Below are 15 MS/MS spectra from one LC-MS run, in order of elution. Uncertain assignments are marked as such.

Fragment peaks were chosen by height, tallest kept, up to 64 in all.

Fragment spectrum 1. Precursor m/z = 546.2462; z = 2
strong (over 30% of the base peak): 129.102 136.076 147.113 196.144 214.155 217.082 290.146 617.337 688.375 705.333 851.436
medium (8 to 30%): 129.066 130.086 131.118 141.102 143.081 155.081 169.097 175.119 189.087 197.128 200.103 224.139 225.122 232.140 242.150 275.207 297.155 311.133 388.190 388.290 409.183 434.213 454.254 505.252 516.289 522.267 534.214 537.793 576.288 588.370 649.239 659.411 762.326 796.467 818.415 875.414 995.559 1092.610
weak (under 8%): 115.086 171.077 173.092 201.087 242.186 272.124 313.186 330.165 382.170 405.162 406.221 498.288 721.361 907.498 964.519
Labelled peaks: 175.119 y1 +R, 290.146 y2 +D, 534.214 y4 +EN[+0.9840], 649.239 y5 +D, 762.326 y6 +L, 875.414 y7 +L, 217.082 b2 +SE, 330.165 b3 +L, 189.087 a2
Best candidate: SELLDEN[+0.9840]DR (confidence 0.99)

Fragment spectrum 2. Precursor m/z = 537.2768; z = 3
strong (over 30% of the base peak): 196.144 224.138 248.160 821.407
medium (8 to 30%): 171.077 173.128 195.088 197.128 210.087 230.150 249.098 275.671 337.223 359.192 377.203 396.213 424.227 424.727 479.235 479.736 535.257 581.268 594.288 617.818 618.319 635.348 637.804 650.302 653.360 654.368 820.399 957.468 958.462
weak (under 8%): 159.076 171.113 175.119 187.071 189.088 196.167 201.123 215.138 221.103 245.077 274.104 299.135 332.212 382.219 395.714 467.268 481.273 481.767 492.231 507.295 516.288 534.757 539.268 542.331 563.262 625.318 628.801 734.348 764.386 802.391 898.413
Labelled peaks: 248.160 y2 +TK, 377.203 y3 +E, 492.231 y4 +D, 563.262 y5 +A, 650.302 y6 +S, 820.399 y8 +GL, 957.468 y9 +H, 479.235 y9^2, 653.360 b6, 395.714 b7^2 +H, 424.227 b8^2 +G, 230.150 y2-H2O, 359.192 y3-H2O, 802.391 y8-H2O, 534.757 y10-NH3^2, 224.138 b2-H2O, 337.223 b3-H2O, 507.295 b5-H2O, 635.348 b6-H2O, 274.104 int SAD, 299.135 int ST[-18.0106]Q, 535.257 y10-NH3^2 isotope
Best candidate: QILST[-18.0106]QHGLSADETK (confidence 0.55); alternatively QILS[-18.0106]TQHGLSADETK (confidence 0.30); alternatively something else (confidence 0.15)

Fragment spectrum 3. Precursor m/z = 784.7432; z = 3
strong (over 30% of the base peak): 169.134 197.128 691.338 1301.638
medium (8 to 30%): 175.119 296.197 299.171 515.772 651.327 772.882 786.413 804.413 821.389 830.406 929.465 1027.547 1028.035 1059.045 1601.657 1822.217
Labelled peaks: 175.119 y1 +R, 691.338 y7, 804.413 y8 +I, 1301.638 y14, 651.327 y14^2, 772.882 y16^2 +N[+0.9840]K, 830.406 y17^2 +D, 929.465 y19^2 +VV, 1027.547 y21^2 +PV, 299.171 b3 +IGQ, 786.413 y8-H2O, 821.389 y17-H2O^2, 169.134 int PV-CO, 197.128 int PV, 296.197 int PVV
Best candidate: IGQPVVVDN[+0.9840]KPGGNTAIGASETAR (confidence 0.90)

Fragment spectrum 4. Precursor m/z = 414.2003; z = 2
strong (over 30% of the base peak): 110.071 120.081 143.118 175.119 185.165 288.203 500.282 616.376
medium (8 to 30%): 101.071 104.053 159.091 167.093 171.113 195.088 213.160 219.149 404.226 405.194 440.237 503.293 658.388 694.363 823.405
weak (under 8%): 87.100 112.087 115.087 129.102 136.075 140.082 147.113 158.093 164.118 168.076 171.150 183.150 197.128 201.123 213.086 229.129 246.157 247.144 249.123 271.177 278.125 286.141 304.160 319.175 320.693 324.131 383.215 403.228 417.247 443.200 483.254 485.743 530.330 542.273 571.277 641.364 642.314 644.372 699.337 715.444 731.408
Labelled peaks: 175.119 y1 +R, 246.157 y2 +A, 383.215 y3 +H, 440.237 y4 +G, 571.277 y5 +M, 286.141 y5^2, 642.314 y6 +A, 699.337 y7 +G, 168.076 b2-H2O, 101.071 a1, 158.093 a2, 229.129 a3, 405.194 precursor-H2O^2, 104.053 immonium M, 110.071 immonium H, 112.087 immonium R-NH3
Best candidate: QGAMGHAR (confidence 0.98)

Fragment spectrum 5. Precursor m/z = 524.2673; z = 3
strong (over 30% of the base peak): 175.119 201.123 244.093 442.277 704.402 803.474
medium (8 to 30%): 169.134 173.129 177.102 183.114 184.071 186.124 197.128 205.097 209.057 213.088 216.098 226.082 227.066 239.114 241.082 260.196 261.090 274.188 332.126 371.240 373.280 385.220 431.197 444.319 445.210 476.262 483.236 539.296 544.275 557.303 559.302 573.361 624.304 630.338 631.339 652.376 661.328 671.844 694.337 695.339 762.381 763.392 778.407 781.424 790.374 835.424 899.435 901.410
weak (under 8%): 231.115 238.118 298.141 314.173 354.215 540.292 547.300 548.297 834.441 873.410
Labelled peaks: 175.119 y1 +R, 274.188 y2 +V, 371.240 y3 +P, 186.124 y3^2, 442.277 y4 +A, 539.296 y5 +D[-18.0106], 652.376 y6 +L, 781.424 y7 +E, 671.844 y11^2, 385.220 b3 +DLR, 661.328 b5 +FE, 790.374 b6 +E, 354.215 y3-NH3, 901.410 b7-H2O, 201.123 a2, 762.381 a6
Best candidate: DLRFEEELD[-18.0106]APVR (confidence 0.50); alternatively DLRFEEE[-18.0106]LDAPVR (confidence 0.35); alternatively something else (confidence 0.15)

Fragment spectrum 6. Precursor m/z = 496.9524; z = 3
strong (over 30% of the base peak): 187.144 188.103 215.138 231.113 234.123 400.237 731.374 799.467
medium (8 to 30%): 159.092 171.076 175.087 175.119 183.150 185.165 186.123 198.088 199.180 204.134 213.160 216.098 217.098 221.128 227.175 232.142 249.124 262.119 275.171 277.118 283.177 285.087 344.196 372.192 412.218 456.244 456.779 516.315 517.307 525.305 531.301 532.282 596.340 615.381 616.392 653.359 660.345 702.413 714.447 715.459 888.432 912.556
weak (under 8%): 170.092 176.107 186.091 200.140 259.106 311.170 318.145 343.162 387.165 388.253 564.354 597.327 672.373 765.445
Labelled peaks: 204.134 y2 +GK, 275.171 y3 +A, 388.253 y4 +I, 702.413 y6 +K[+57.0215]E, 799.467 y7 +P, 400.237 y7^2, 912.556 y8 +L, 456.779 y8^2, 216.098 b2 +NT, 186.123 y2-H2O, 198.088 b2-H2O, 672.373 b6-H2O, 188.103 a2, 412.218 int PK[+57.0215]E, 525.305 int LPK[+57.0215]E, 596.340 int PK[+57.0215]EIA, 653.359 int PK[+57.0215]EIAG
Best candidate: NTFTLLPK[+57.0215]EIAGK (confidence 0.75); alternatively something else (confidence 0.25)

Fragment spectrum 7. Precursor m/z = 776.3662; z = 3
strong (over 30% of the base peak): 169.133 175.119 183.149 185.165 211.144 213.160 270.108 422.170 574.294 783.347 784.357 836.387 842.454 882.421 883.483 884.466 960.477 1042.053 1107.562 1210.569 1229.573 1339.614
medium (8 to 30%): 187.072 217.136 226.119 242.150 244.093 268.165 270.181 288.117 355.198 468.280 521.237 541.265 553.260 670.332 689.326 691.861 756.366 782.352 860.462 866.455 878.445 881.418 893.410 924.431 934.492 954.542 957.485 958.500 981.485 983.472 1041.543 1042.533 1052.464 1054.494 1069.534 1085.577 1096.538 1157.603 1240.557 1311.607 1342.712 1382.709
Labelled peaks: 175.119 y1 +R, 756.366 y7, 1069.534 y10 +VVN[+0.9840], 1229.573 y11 +C[+57.0215], 187.072 b2 +DA, 288.117 b3 +T, 782.352 y14-NH3^2, 270.108 b3-H2O, 1240.557 b12-H2O, 1339.614 b13-H2O
Best candidate: DATLAAFGDVHC[+57.0215]VVN[+0.9840]NAGTTHR (confidence 0.55); alternatively something else (confidence 0.45)

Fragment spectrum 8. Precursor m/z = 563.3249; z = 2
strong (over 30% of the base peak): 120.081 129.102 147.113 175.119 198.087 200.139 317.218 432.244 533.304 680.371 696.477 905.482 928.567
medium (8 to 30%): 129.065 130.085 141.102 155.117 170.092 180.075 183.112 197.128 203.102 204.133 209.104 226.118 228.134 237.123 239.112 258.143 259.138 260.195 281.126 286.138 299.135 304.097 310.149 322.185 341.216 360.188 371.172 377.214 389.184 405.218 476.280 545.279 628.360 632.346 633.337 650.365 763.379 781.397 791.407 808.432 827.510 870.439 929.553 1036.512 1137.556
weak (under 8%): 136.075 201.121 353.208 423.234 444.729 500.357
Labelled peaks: 175.119 y1 +R, 500.357 y4 +LLV, 696.477 y6 +PV, 928.567 y8 +TM, 198.087 b2 +QS[-18.0106], 299.135 b3 +T, 180.075 b2-H2O, 281.126 b3-H2O, 170.092 a2
Best candidate: QS[-18.0106]TMPVLLVR (confidence 0.90)

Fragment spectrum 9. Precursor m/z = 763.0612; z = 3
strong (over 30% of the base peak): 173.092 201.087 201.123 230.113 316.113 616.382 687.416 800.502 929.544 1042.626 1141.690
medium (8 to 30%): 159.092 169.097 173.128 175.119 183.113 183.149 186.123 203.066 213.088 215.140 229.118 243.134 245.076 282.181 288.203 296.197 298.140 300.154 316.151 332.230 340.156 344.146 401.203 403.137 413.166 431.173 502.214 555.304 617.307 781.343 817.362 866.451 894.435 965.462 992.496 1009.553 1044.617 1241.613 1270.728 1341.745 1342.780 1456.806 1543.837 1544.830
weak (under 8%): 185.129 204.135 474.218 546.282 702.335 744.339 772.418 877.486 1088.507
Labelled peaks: 204.135 y1 +K[+57.0215], 332.230 y2 +K, 616.382 y5 +GNL, 687.416 y6 +A, 800.502 y7 +L, 929.544 y8 +E, 1042.626 y9 +L, 1141.690 y10 +V, 1270.728 y11 +E, 1456.806 y13 +DA, 1543.837 y14 +S, 772.418 y14^2, 201.087 b2 +AE, 316.113 b3 +D, 744.339 b7, 186.123 y1-H2O, 173.092 a2, 173.128 int SL-CO, 183.113 int SL-H2O, 185.129 int LA, 201.123 int SL, 203.066 int DS, 215.140 int LE-CO, 229.118 int DL, 243.134 int LE, 245.076 int ED, 298.140 int LDS-H2O, 300.154 int AEV, 316.151 int LDS, 344.146 int DLD, 1544.830 y14 isotope
Best candidate: AEDLDSLSDAEVLELAGNLKK[+57.0215] (confidence 0.65); alternatively AEDLDSLSDAEVLELAGNLK[+57.0215]K (confidence 0.10); alternatively something else (confidence 0.25)

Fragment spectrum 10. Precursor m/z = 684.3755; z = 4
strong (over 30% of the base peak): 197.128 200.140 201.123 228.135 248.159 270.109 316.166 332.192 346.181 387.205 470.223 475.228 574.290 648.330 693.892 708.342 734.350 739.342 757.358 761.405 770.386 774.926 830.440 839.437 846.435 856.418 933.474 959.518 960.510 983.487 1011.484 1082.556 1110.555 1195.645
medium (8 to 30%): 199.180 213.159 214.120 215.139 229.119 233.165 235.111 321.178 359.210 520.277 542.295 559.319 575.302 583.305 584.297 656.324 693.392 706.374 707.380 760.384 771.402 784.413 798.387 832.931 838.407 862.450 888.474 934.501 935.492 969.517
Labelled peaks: 248.159 y2 +TK, 693.392 y12^2, 774.926 y13^2 +Y, 200.140 b2 +AK, 846.435 b8, 959.518 b9 +L, 1082.556 b19^2, 830.440 y14-NH3^2, 270.109 int PDG, 693.892 y12^2 isotope
Best candidate: AKPDGYTLLVQYSGYH[+57.0215]VITPLLTK (confidence 0.35); alternatively something else (confidence 0.65)

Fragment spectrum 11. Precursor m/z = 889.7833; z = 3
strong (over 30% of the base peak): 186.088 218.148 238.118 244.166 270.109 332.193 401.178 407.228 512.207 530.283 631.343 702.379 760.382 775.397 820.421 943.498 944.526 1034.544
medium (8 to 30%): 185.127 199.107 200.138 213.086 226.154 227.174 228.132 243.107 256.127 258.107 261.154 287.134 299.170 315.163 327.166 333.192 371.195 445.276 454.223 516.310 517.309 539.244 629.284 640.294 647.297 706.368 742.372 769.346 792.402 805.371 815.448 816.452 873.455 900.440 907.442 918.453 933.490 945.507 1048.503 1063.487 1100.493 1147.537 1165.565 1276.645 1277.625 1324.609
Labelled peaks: 244.166 y2 +PK, 407.228 y3 +Y, 706.368 y6 +N[+0.9840]AI, 820.421 y7 +N, 933.490 y8 +I, 1034.544 y9 +T, 256.127 b3 +SAP, 805.371 b8, 918.453 b9 +L, 226.154 y2-H2O, 1276.645 y11-NH3, 238.118 b3-H2O, 900.440 b9-H2O, 228.132 a3, 270.109 int PDG, 287.134 int ANT, 299.170 int IAN, 401.178 int NTGQ, 647.297 int PDGYTL
Best candidate: SAPDGYTLLIANTGQMTINN[+0.9840]AIYPK (confidence 0.80); alternatively SAPDGYTLLIANTGQMTIN[+0.9840]NAIYPK (confidence 0.05); alternatively something else (confidence 0.15)

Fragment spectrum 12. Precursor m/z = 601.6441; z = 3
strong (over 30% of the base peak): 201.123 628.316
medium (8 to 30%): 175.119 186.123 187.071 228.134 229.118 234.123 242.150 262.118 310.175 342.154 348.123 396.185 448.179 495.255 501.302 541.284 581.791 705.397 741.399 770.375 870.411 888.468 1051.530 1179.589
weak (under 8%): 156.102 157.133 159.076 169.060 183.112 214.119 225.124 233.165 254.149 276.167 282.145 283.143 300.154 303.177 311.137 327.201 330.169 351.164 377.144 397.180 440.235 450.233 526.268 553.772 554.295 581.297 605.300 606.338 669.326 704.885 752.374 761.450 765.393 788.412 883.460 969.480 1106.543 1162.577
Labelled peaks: 342.154 y2 +HW, 870.411 y7, 969.480 y8 +V, 1106.543 y9 +H, 553.772 y9^2, 752.374 y13^2, 229.118 b2 +DI, 300.154 b3 +A, 282.145 b3-H2O, 201.123 a2, 228.134 int AGV, 242.150 int IAG
Best candidate: DIAGVLQHVADKVDHW (confidence 0.85); alternatively something else (confidence 0.15)

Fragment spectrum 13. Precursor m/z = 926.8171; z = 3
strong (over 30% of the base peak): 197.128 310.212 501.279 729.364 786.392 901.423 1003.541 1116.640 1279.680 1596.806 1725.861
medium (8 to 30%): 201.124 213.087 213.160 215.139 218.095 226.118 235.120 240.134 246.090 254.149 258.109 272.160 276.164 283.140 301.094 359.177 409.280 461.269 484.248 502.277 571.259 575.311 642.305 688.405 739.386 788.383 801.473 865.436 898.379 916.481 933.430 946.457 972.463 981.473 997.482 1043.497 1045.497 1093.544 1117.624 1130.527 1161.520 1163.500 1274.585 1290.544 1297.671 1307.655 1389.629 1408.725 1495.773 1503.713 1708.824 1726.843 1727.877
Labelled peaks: 461.269 y3 +K[+57.0215]EK, 575.311 y4 +N, 688.405 y5 +L, 801.473 y6 +L, 1003.541 y8 +SD, 502.277 y8^2, 1116.640 y9 +L, 1279.680 y10 +Y, 1408.725 y11 +E, 1495.773 y12 +S, 1596.806 y13 +T, 1725.861 y14 +E, 283.140 b3 +GQP, 739.386 y12-H2O^2, 1708.824 y14-NH3, 1307.655 b24-H2O^2, 310.212 int PVL, 409.280 int PVLV
Best candidate: GQPVLVGTTSIETSEYLSDLLNK[+57.0215]EK (confidence 0.65); alternatively GQPVLVGTTSIETSEYLSDLLNKEK[+57.0215] (confidence 0.05); alternatively something else (confidence 0.30)

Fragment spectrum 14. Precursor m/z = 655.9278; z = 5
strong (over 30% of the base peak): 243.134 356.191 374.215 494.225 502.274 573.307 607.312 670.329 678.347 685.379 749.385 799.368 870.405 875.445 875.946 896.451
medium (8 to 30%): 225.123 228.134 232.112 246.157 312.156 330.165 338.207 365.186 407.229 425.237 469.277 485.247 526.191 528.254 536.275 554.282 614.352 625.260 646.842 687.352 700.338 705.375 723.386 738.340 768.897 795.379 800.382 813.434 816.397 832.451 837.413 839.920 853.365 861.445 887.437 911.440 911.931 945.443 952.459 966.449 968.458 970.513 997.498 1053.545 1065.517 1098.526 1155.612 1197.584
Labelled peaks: 528.254 y4, 700.338 y6 +TA, 813.434 y7 +L, 1155.612 y11, 646.842 y12^2 +H, 861.445 y16^2, 870.405 b15^2, 896.451 y8-H2O, 945.443 b9-H2O, 911.931 b16-H2O^2
Best candidate: EPGALTHEQLAFC[+57.0215]VWTAAHGLATLTATHDR via the M+1 peak (confidence 0.60); alternatively something else (confidence 0.40)

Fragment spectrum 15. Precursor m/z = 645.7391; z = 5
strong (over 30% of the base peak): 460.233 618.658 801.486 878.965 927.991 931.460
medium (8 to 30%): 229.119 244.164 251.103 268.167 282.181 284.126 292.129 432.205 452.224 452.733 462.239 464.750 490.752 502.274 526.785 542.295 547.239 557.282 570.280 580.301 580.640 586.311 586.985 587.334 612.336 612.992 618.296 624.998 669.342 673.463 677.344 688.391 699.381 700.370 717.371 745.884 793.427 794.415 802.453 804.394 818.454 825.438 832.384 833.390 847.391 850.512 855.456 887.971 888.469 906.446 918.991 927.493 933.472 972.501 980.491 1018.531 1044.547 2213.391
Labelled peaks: 612.336 y6, 699.381 y7 +S, 462.239 y9^2 +SH, 980.491 y10 +G, 490.752 y10^2, 878.965 y18^2, 586.311 y18^3, 927.493 y19^2 +P, 618.658 y19^3, 832.384 b6, 931.460 b7 +V, 1044.547 b8 +L, 624.998 b16^3, 906.446 y9-NH3, 793.427 y16-NH3^2, 918.991 y19-NH3^2, 677.344 b11-H2O^2, 927.991 b16-H2O^2, 268.167 int PGL, 432.205 int FFH
Best candidate: VDFFHWVLIDVPPGLHTISAGSHSD[-18.0106]GVIAR (confidence 0.20); alternatively VDFFHWVLIDVPPGLHTISAGSHS[-18.0106]DGVIAR (confidence 0.15); alternatively something else (confidence 0.65)

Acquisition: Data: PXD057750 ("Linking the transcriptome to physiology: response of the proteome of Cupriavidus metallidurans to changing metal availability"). The sample was prepared from Cupriavidus metallidurans CH34. The protein sample was treated with trypsin for digestion. Fragment spectra were generated by HCD and measured on Orbitrap Exploris 480.